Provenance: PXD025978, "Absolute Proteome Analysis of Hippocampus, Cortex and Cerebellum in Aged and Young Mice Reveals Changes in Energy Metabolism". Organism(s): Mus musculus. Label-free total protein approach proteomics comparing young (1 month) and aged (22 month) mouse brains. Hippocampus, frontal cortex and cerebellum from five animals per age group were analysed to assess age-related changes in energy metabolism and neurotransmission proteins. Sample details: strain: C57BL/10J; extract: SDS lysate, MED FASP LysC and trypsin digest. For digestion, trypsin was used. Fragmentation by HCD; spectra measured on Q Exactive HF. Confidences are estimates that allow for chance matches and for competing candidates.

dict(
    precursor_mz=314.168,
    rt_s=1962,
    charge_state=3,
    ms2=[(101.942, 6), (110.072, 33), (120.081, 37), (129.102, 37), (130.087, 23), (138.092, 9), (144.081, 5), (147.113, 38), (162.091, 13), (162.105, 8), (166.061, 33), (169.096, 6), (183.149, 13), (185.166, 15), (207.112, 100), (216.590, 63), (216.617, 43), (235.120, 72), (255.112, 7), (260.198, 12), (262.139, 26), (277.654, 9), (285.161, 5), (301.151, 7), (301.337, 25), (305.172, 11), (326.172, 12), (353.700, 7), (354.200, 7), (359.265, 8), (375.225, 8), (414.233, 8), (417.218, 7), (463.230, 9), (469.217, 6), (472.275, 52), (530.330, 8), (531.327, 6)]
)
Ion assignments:
147.11	y1 +K
262.14	y2 +D
375.23	y3 +I
472.28	y4 +P
305.17	y5^2 +H
353.70	y6^2 +P
469.22	b4
129.10	y1-18
130.09	y1-17
207.11	a2
235.12	internal-PH
326.17	internal-PID
463.23	internal-HPID
110.07	imm(H)
120.08	imm(F)
Peptide call: SFPHPIDK, 0.99
Modifications: none; Explained intensity: 60%; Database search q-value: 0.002; Stretches of unproven order: S1-F2